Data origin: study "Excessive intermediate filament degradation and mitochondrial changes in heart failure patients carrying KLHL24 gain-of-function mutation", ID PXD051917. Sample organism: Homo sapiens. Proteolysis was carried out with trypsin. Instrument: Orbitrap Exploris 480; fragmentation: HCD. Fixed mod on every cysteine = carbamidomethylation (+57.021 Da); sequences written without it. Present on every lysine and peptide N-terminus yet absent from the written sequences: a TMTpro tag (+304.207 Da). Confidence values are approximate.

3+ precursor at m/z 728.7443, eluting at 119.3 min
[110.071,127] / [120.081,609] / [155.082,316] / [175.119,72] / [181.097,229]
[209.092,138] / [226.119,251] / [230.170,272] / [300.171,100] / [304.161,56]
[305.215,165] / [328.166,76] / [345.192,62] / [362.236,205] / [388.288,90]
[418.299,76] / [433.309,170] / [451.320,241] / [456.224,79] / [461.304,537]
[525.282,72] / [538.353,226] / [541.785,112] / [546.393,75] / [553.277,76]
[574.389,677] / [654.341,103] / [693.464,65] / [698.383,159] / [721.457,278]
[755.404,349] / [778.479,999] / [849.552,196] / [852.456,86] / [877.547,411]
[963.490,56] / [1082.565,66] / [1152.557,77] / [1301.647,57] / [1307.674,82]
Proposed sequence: GVLFGVPGAFT[-18.0106]PGCSK
Assignment confidence: good
Competing matches: none in contention
Molecular formula: C89[13C]14H160N20[15N]4O25S | Error: +2.4 ppm | Bond coverage: 12 of 15 | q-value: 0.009 | Taxon: Homo sapiens | Residues whose order the peaks leave open: P7-A9, F10-T11
Peak annotations: 120.081 = imm. F, 155.082 = PG internal, 181.097 = T[-18.0106]P internal, 226.119 = PGA internal, 305.215 = tag ion, 328.166 = FT[-18.0106]P internal, 362.236 = b1, 433.309 = a2, 451.320 = y1, 456.224 = PGAFT[-18.0106] internal, 461.304 = b2, 538.353 = y2, 541.785 = y7^2, 546.393 = a3, 553.277 = PGAFT[-18.0106]P internal, 574.389 = b3, 654.341 = y10^2, 693.464 = a4, 698.383 = y3, 721.457 = b4, 755.404 = y4, 778.479 = b5, 849.552 = a6, 852.456 = y5, 877.547 = b6, 1082.565 = y7, 1307.674 = y10